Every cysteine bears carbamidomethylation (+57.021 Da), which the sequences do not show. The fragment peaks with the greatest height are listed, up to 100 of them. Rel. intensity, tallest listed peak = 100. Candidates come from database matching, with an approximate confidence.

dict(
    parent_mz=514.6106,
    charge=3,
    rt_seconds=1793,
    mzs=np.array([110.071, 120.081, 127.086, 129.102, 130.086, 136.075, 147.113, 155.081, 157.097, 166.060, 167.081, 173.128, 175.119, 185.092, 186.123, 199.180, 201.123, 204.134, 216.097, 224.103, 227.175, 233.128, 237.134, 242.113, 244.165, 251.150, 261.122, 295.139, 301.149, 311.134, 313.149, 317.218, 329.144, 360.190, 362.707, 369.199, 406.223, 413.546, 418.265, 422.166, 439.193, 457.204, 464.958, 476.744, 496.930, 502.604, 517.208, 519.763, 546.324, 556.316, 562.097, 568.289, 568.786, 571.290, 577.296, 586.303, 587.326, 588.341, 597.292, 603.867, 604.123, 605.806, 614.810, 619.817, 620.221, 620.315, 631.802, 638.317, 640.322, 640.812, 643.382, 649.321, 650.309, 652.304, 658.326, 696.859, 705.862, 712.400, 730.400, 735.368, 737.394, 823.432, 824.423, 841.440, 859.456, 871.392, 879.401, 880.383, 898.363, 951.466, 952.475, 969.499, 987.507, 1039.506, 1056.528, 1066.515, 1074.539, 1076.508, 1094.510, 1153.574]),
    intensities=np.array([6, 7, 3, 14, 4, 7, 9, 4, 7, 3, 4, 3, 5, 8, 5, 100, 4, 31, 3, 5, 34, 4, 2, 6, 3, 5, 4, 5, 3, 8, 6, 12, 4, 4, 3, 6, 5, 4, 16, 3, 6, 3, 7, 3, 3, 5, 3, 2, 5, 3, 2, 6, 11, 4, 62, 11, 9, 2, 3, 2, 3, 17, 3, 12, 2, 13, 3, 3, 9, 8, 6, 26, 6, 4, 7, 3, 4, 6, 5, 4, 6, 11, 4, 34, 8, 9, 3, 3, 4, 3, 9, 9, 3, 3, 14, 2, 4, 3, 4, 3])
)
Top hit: LLSGPSQESPQTLGK
Probability correct: 0.99
From protein: DNA-binding protein REPIN1 (REPIN1, Q9BWE0)
Protein positions: 19-33
Measured neutral mass: 1540.810 Da
What each peak is: 127.09 -> GP-28 internal, 129.10 -> y_1-18, 130.09 -> y_1-17, 147.11 -> y_1, 155.08 -> GP internal, 157.10 -> PS-28 internal, 167.08 -> PS-18 internal, 185.09 -> PS internal, 186.12 -> y_2-18, 199.18 -> a_2, 201.12 -> y_4-17^2, 204.13 -> y_2, 216.10 -> SQ internal, 224.10 -> SGP-18 internal, 227.18 -> b_2, 242.11 -> SGP internal, 295.14 -> PSQ-18 internal, 313.15 -> PSQ internal, 317.22 -> y_3, 329.14 -> SGPS internal, 418.27 -> y_4, 546.32 -> y_5, 577.30 -> y_11-18^2, 586.30 -> y_11^2, 605.81 -> y_12-18^2, 614.81 -> y_12^2, 643.38 -> y_6, 649.32 -> y_13-18^2, 658.33 -> y_13^2, 705.86 -> y_14-18^2, 712.40 -> y_7-18, 841.44 -> y_8-18, 859.46 -> y_8, 969.50 -> y_9-18, 987.51 -> y_9, 1056.53 -> y_10-18, 1074.54 -> y_10, 1153.57 -> y_11-18

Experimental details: The sample analysed here came from Homo sapiens. The protease here was trypsin. Method used for fragmentation: HCD.